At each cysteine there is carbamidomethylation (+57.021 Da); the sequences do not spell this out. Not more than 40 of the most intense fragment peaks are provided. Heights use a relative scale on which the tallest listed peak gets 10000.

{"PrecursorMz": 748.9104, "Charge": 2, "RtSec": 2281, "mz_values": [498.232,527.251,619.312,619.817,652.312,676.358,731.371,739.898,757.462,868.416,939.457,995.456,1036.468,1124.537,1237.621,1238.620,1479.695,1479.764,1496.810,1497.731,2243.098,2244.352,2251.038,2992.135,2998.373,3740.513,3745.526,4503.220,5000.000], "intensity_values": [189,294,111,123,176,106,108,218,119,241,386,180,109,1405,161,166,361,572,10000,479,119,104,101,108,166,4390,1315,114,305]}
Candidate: RPEDLEQANALIK, 0.90
Modifications: none
Molecular formula: C64H109N19O22
Measured neutral mass: 1495.806 Da
Stretches of unproven order: R1-D4, L5-E6, I12-K13
Labelled peaks:
ion	m/z
b4	498.232
b9^2+	527.251
b11^2+	619.312
b11^2+ isotope	619.817
parent-H2O^2+	739.898
y7	757.462
b7	868.416
b8	939.457
b9-NH3	1036.468
b10	1124.537
b11	1237.621
b11 isotope	1238.620
parent	1496.810

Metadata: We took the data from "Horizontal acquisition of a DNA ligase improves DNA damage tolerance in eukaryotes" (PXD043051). Species sampled: Adineta vaga. Sample details: material: whole animal soluble protein extract. Proteins were cut into peptides with trypsin. Tandem mass spectra were obtained on timsTOF Pro.